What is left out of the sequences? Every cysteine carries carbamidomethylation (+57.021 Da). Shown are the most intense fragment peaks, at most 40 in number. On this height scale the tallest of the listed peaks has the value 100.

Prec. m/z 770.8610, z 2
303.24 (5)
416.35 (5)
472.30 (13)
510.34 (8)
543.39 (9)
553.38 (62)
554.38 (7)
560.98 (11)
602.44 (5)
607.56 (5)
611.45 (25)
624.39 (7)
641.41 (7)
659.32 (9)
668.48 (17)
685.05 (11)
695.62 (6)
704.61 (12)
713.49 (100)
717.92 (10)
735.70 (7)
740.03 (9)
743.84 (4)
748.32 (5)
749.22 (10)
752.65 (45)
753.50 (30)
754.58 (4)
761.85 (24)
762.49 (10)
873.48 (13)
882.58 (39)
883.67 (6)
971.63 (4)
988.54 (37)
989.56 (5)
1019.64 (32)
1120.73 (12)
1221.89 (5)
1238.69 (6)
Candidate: DGFTTHDVDHIAGR, confident, 99%
Mods: none | Chemical formula: C65H97N21O23 | Calculated monoisotopic mass: 1539.7066 Da | Precursor error: +0.5 ppm | Backbone bonds with an ion: 10 of 13 | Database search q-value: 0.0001 | Protein's organism: Staphylococcus aureus | Measured neutral mass: 1539.707 Da | Order not shown by the fragments: D7-V8, A12-R14
Peaks accounted for: 416.35 -> y4; 510.34 -> y9++; 553.38 -> y5; 554.38 -> y5 iso1; 560.98 -> y10++; 602.44 -> y11-H2O++; 611.45 -> y11++; 641.41 -> b6-H2O; 659.32 -> b6; 668.48 -> y6; 685.05 -> y12++; 704.61 -> y13-H2O++; 713.49 -> y13++; 761.85 -> precursor-H2O++; 873.48 -> b8; 882.58 -> y8; 883.67 -> y8 iso1; 988.54 -> b9; 989.56 -> b9 iso1; 1019.64 -> y9; 1120.73 -> y10; 1238.69 -> b11

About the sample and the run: Sample: Staphylococcus aureus subsp. aureus str. Newman. Enzyme used for proteolysis: trypsin. Fragmentation mode: CID. Fragments were measured at unit resolution, so match them within 0.5 m/z.